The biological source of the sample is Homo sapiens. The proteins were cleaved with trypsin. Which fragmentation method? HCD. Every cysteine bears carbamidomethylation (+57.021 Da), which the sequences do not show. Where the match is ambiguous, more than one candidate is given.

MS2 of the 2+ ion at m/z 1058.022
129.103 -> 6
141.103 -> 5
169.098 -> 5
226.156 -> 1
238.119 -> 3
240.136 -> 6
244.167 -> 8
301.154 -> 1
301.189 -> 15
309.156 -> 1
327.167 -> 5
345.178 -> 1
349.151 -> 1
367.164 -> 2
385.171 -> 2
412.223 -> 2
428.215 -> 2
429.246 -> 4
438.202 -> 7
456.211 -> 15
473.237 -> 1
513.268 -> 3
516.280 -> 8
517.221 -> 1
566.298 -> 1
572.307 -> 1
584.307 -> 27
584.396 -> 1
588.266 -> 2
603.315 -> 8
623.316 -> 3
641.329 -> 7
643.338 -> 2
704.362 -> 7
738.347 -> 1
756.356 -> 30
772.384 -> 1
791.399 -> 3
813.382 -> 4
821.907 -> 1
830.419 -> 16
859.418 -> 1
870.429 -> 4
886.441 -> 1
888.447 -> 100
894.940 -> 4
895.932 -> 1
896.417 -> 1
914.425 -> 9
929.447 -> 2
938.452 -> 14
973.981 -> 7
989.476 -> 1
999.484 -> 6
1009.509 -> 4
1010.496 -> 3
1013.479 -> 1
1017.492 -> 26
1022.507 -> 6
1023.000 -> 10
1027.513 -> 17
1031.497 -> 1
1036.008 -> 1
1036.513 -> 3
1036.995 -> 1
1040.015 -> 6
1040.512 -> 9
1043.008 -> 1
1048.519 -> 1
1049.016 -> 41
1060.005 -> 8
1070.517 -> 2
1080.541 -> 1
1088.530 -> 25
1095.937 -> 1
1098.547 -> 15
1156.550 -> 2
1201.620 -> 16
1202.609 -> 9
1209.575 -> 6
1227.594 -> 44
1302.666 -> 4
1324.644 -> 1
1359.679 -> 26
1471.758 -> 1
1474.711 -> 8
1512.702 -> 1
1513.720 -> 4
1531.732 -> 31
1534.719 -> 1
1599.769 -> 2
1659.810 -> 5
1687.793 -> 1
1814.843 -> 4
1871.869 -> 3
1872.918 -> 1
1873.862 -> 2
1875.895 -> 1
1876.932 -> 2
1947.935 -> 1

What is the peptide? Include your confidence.
APASEKGDGTLAQ(deam)PSTSSQGPK, 99%

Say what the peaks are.
244.167 y2+ +PK, 301.189 y3+ +G, 429.246 y4+ +Q, 516.280 y5+ +S, 603.315 y6+ +S, 704.362 y7+ +T, 791.399 y8+ +S, 888.447 y9+ +P, 1017.492 y10+ +Q(deam), 1088.530 y11+ +A, 1201.620 y12+ +L, 1302.666 y13+ +T, 1359.679 y14+ +G, 1474.711 y15+ +D, 1531.732 y16+ +G, 1659.810 y17+ +K, 830.419 y17++, 894.940 y18++ +E, 1875.895 y19+ +S, 938.452 y19++, 973.981 y20++ +A, 1022.507 y21++ +P, 169.098 b2+ +AP, 240.136 b3+ +A, 327.167 b4+ +S, 456.211 b5+ +E, 584.307 b6+ +K, 641.329 b7+ +G, 756.356 b8+ +D, 813.382 b9+ +G, 914.425 b10+ +T, 1027.513 b11+ +L, 1098.547 b12+ +A, 1227.594 b13+ +Q(deam), 1324.644 b14+ +P, 1599.769 b17+ +STS, 1814.843 b19+ +SQ, 1871.869 b20+ +G, 129.103 y1-H2O+, 226.156 y2-H2O+, 412.223 y4-NH3+, 870.429 y9-H2O+, 999.484 y10-H2O+, 1070.517 y11-H2O+, 1513.720 y16-H2O+, 821.907 y17-NH3++, 929.447 y19-H2O++, 309.156 b4-H2O+, 438.202 b5-H2O+, 566.298 b6-H2O+, 623.316 b7-H2O+, 738.347 b8-H2O+, 896.417 b10-H2O+, 1009.509 b11-H2O+, 1010.496 b11-NH3+, 1080.541 b12-H2O+, 1209.575 b13-H2O+, 141.103 a2+, 428.215 a5+, 1049.016 parent-H2O++, 301.154 int(KGD), 345.178 int(SEK), 385.171 int(PASE), 513.268 int(PASEK), 588.266 int(PSTSSQ), 1023.000 y21++ 13C

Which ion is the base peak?
mz=888.447; ion=y9+; description=the last 9 residues (PSTSSQGPK), charge 1+

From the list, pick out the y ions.
y2, y3, y4, y5, y6, y7, y8, y9, y10, y11, y12, y13, y14, y15, y16, y17, y18, y19, y20 and y21.